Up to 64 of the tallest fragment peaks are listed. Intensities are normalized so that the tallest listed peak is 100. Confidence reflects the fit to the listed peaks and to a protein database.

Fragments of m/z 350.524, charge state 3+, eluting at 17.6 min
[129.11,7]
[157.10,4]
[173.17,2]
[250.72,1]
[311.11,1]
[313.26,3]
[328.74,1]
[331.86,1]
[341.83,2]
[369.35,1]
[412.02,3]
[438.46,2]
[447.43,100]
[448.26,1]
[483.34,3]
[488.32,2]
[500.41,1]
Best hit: GVAR[+10.0083]EDVQR[+10.0083]
Estimated confidence: 90%
PTMs: a heavy SILAC label on R4 and a heavy SILAC label on R9
Calculated monoisotopic mass: 1048.5528 Da
Matched intensity: 85%
Protein: Elongation factor Tu (tuf, A6QEK0)
Protein positions: 281-289
Taxon: Staphylococcus aureus
Neutral mass: 1048.550 Da
Residues whose order the peaks leave open: G1-V2, A3-V7, Q8-R9
Marked peaks: 313.26 (y2), 447.43 (y7++), 157.10 (b2), 438.46 (y7-H2O++), 129.11 (a2)

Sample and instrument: The sample comes from Staphylococcus aureus subsp. aureus str. Newman. Digestion: trypsin. Fragmented by CID. The fragment scans are low resolution (about ±0.5 m/z).